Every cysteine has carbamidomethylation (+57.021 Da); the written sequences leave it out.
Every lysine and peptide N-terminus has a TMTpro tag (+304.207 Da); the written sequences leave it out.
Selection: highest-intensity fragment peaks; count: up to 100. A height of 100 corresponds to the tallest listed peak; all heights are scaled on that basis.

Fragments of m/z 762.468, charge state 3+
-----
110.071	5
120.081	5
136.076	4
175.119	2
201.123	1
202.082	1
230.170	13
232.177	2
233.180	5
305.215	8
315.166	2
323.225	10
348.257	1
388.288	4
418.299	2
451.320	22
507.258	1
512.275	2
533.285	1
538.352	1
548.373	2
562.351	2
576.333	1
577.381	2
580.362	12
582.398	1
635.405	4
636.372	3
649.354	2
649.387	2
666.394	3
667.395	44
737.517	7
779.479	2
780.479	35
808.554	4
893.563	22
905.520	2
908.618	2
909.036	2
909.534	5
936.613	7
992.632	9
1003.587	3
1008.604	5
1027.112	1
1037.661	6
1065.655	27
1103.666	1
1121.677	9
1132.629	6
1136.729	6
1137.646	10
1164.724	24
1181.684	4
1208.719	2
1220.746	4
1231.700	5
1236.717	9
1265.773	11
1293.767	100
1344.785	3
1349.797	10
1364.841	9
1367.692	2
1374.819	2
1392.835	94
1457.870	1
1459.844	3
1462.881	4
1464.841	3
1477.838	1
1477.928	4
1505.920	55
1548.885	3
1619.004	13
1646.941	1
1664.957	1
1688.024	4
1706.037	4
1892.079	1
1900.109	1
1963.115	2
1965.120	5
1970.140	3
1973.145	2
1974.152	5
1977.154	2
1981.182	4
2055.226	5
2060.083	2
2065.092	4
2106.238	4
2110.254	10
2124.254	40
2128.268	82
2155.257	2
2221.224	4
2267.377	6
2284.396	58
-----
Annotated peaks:
451.32  y1
580.36  y2
667.40  y3
780.48  y4
893.56  y5
992.63  y6
1121.68  y7
1220.75  y8
1349.80  y9
1477.84  y10
1548.89  y11
737.52  b1
808.55  b2
936.61  b3
1065.66  b4
1164.72  b5
1293.77  b6
1392.84  b7
1505.92  b8
1619.00  b9
1706.04  b10
562.35  y2-H2O
649.39  y3-H2O
1103.67  y7-H2O
666.39  y9-H2O++
1459.84  y10-H2O
1374.82  b7-H2O
1688.02  b10-H2O
909.04  b11-H2O++
909.53  b11-NH3++
908.62  a3
1037.66  a4
1136.73  a5
1265.77  a6
1364.84  a7
1477.93  a8
201.12  int. LS
305.22  intact tag
Best hit: KAQEVEVLLSEK
Estimated confidence: high
Modifications: only the fixed ones
Monoisotopic mass: 2284.3824 Da
Share of listed intensity explained: 60%
Backbone bonds with an ion: 11 of 11
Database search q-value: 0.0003
Protein: GRIP1-associated protein 1 (Gripap1, Q9JHZ4)
Residues: 64-75
Precursor neutral mass: 2284.382 Da
Residues whose order the peaks leave open: none

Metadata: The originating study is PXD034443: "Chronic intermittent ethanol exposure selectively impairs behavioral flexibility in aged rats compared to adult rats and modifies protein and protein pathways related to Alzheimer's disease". The analysed material came from Rattus norvegicus. Peptides were generated by digestion with trypsin. MS/MS acquired on Q Exactive HF.